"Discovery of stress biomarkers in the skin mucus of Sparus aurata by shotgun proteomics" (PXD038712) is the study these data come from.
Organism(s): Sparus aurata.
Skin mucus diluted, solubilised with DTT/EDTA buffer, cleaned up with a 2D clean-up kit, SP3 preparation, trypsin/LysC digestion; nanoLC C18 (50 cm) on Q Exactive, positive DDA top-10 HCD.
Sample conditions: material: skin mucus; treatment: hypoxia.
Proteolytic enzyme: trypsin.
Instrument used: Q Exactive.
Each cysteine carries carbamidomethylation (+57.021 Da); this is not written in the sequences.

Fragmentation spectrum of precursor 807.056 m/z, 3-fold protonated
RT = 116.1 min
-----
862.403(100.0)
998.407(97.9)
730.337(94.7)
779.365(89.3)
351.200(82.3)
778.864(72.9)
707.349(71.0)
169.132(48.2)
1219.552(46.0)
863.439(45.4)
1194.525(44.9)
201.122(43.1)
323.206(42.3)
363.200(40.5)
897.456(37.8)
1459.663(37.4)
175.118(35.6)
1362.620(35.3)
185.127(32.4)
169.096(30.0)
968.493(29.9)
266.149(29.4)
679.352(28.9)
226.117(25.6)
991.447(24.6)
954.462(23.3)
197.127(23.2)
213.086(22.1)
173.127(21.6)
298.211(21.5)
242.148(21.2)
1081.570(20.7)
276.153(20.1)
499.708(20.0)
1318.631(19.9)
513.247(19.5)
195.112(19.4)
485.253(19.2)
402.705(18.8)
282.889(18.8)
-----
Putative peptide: GVPAGMPPGVPPPAPVPDYMSEEK
Assignment confidence: 90%
Chemical formula: C109H167N25O33S2 | Backbone bonds with an ion: 8 of 23 | Protein: Pre-mRNA-processing-splicing factor 8 (PRPF8, A0A671XKY5) | Organism: Sparus aurata | Stretches of unproven order: G1-M6, G9-V10, P13-A14, P15-V16, P17-E22, E23-K24
Peak identities: y2+ (276.153), y8+ (998.407), y8++ (499.708), y10+ (1194.525), y12+ (1362.620), y13+ (1459.663), y13++ (730.337), y14++ (778.864), b6+ (513.247), b8+ (707.349), b10+ (863.439), a6+ (485.253), a8+ (679.352), internal PAG (226.117), internal PPA (266.149), internal PPGV (351.200), internal PPPA (363.200), y14++ isotope (779.365)